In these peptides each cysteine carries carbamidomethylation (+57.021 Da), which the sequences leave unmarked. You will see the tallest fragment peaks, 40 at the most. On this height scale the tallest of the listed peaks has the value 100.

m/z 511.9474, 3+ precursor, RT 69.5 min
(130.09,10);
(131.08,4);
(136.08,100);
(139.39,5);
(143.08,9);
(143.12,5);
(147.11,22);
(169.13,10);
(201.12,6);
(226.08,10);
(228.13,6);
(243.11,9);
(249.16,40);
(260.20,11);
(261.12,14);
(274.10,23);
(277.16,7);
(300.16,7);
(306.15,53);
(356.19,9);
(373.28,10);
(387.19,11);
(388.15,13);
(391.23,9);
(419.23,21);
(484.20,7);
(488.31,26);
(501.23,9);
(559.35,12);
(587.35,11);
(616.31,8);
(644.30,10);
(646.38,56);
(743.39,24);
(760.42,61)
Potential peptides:
* AAYLQNLNSADLLK - firm
Mass error: +0.3 ppm
Bond coverage: 10 of 13
Neutral mass: 1532.820 Da
Residues the ladder does not order: Q5-L7
Peak labels: {"130.09": "y1-NH3", "136.08": "imm Y", "143.08": "b2", "147.11": "y1", "228.13": "internal NL", "243.11": "internal QN", "249.16": "internal YL-CO", "260.20": "y2", "274.10": "internal SAD", "277.16": "internal YL", "300.16": "internal ADL", "306.15": "b3", "356.19": "internal LQN", "373.28": "y3", "387.19": "internal SADL", "388.15": "internal NSAD", "391.23": "a4", "419.23": "b4", "488.31": "y4", "559.35": "y5", "644.30": "b6-NH3", "646.38": "y6", "743.39": "y7-NH3", "760.42": "y7"}

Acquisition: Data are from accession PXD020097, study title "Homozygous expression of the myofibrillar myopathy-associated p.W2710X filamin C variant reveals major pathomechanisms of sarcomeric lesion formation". Sample: Mus musculus. The protein sample was treated with trypsin for digestion. Recorded on Q Exactive.